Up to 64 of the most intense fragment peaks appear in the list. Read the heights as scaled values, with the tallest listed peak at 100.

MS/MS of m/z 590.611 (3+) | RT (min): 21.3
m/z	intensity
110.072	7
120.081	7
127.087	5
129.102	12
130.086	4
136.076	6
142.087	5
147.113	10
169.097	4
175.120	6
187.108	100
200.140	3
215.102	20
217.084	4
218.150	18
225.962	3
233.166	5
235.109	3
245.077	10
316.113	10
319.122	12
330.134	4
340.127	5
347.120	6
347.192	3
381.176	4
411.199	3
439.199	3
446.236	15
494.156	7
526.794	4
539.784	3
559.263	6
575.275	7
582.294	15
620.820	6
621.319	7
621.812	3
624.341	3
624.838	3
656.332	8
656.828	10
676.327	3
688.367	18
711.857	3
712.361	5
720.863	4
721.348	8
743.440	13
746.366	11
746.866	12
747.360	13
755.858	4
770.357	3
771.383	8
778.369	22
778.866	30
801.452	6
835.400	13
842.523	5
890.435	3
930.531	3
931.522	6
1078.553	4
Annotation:
mz,ion
129.102,y1-H2O
130.086,y1-NH3
136.076,Imm-Y
147.113,y1
187.108,a2
200.140,y2-H2O
215.102,b2
218.150,y2
316.113,internal DEA
330.134,b3
347.192,y3
620.820,y10^2+
621.319,y10^2+ M+1
656.332,y11^2+
656.828,y11^2+ M+1
711.857,y12-H2O^2+
720.863,y12^2+
746.366,y13-CH4SO^2+
746.866,y13-CH4SO^2+ M+1
778.369,y13^2+
778.866,y13^2+ M+1
930.531,y8
Match: DVDEAYM[+15.9949]NKVELEAK
Match confidence: near certain
PTMs: oxidation on M7; Molecular formula: C75H120N18O29S; Calculated monoisotopic mass: 1768.8189 Da; Matched intensity: 53%; Bond coverage: 8 of 14; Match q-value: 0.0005; Measured neutral mass: 1768.811 Da; Stretches of unproven order: D1-V2, Y6-M7, N8-L12

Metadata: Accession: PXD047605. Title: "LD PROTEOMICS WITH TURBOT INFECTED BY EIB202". Species sampled: Scophthalmus maximus. Conditions of this sample: material: liver lipid droplets; time: 48 hours post-injection; treatment: PBS injection (control). The peptides come from proteins digested with trypsin. Tandem mass spectra were obtained on Q Exactive HF by means of HCD fragmentation.